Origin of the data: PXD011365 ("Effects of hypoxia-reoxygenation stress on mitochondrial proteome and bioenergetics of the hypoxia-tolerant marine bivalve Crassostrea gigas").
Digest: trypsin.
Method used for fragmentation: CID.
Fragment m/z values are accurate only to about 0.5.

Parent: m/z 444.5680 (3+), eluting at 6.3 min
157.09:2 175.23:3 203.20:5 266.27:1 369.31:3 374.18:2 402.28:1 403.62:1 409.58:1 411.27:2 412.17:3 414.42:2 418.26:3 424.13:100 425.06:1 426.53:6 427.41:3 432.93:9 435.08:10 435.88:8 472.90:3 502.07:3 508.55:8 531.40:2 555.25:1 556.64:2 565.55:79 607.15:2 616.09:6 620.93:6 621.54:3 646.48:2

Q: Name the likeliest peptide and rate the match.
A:
* TTNAANIDANKAK - very high

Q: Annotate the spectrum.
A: 472.90 = y9^2, 508.55 = y10^2, 565.55 = y11^2, 616.09 = y12^2, 203.20 = b2, 175.23 = a2

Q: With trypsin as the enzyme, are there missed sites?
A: The sequence shows 1: after K11.

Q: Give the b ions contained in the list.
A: b2.